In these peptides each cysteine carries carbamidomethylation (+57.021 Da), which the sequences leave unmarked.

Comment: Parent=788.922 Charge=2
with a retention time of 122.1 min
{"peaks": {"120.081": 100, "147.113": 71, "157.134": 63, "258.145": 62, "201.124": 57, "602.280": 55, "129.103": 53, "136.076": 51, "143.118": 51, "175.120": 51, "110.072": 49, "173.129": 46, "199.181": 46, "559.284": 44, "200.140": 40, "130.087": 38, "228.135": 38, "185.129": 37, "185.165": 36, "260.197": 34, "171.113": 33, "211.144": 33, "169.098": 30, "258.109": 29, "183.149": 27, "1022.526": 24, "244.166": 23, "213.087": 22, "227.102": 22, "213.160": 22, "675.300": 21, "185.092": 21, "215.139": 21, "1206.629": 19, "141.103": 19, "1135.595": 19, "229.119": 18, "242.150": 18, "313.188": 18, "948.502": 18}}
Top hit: AIQEISDYHFLIK (confidence 99%)
Chemical formula: C74H113N17O21 | Share of listed intensity explained: 36% | Bonds covered: 5 of 12 | Source protein: UDP-glucuronosyltransferase (ugt-49, Q17399) | Taxon: Caenorhabditis elegans
Peak assignments: y1 147.113, y2 260.197, y8 1022.526, b2 185.129, b3 313.188, y1-H2O 129.103, y1-NH3 130.087, a2 157.134, H immonium 110.072, F immonium 120.081, Y immonium 136.076

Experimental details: The study covers Caenorhabditis elegans and Homo sapiens. Protease used: trypsin. The mass spectrometer used was Q Exactive HF, with HCD as the fragmentation method.